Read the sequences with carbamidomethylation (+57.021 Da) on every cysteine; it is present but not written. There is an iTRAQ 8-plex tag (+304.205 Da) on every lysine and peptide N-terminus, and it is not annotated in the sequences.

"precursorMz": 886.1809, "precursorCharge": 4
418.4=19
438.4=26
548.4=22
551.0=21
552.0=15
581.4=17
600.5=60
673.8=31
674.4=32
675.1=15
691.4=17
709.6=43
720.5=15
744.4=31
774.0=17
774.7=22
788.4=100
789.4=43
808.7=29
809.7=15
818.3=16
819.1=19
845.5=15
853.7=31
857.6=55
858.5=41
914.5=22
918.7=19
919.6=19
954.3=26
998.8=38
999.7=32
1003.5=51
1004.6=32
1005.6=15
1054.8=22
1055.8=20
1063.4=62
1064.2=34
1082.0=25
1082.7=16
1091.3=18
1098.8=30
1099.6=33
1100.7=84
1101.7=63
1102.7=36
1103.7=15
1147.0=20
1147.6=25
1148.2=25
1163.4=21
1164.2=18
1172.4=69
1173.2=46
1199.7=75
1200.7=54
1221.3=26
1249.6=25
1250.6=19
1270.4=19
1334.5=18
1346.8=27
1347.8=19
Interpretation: LYYIGGEVFAECLSDSAIFVQSPNCNQR
Confidence: high
Formula: C149[13C]7H237N40[15N]O49S2
Theoretical neutral mass: 3540.6960 Da
Error: -0.4 ppm
Intensity explained: 54%
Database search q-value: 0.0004
Observed mass: 3540.694 Da
Order not shown by the fragments: G6-E7, L13-S14, D15-I18, F19-V20, N24-R28
Matched peaks: 691.4 y_5; 788.4 y_6; 438.4 y_7²⁺; 1003.5 y_8; 1249.6 y_10; 818.3 y_14²⁺; 918.7 y_16²⁺; 998.8 y_17²⁺; 1063.4 y_18²⁺; 1098.8 y_19²⁺; 1172.4 y_20²⁺; 418.4 b_1; 581.4 b_2; 744.4 b_3; 857.6 b_4; 914.5 b_5; 1100.7 b_7; 1199.7 b_8; 1346.8 b_9; 954.3 b_14²⁺; 1270.4 b_20²⁺; 1082.7 b_7-H2O; 789.4 y_6 13C; 1004.6 y_8 13C; 1101.7 b_7 13C; 1200.7 b_8 13C; 1250.6 y_10 13C; 1347.8 b_9 13C

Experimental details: The sample was obtained from Rattus rattus. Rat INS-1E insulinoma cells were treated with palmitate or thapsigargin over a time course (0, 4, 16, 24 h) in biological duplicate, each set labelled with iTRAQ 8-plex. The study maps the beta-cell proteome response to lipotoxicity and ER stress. The enzyme used for digestion was trypsin. Spectra were acquired by CID fragmentation; the instrument was LTQ Orbitrap Velos. MS2 resolution: low (0.5 m/z tolerance).